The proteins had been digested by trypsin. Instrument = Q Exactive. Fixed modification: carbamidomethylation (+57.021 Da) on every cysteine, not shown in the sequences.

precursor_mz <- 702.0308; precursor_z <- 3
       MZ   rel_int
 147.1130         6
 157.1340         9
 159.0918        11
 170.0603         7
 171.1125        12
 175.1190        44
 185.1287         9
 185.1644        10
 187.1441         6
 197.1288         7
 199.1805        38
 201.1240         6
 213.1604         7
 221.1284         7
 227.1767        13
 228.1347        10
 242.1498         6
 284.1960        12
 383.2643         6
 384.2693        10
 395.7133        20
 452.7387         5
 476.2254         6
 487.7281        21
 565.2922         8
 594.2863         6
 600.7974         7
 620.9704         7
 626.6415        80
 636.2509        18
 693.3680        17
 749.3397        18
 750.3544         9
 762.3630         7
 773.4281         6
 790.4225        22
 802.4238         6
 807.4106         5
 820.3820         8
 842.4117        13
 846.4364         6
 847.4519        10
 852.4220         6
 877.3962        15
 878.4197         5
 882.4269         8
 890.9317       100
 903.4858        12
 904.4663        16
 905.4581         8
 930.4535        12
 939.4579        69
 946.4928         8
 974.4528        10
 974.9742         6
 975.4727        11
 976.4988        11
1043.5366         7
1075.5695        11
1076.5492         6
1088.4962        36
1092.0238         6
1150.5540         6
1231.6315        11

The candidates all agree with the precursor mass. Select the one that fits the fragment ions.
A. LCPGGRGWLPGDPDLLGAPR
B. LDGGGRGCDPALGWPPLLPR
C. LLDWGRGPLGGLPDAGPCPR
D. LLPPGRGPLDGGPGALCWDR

Choice D (LLPPGRGPLDGGPGALCWDR).

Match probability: 99%
Interpreted peaks: y1 at 175.1190, y3 at 476.2254, y4 at 636.2509, y5 at 749.3397, y6 at 820.3820, y7 at 877.3962, y8 at 974.4528, y8²⁺ at 487.7281, y10 at 1088.4962, y16²⁺ at 842.4117, y17²⁺ at 890.9317, y17³⁺ at 594.2863, y18²⁺ at 939.4579, y18³⁺ at 626.6415, b2 at 227.1767, y18-H2O²⁺ at 930.4535, a2 at 199.1805, int. AL-CO at 157.1340, int. AL at 185.1287, int. GAL at 242.1498, W immonium at 159.0918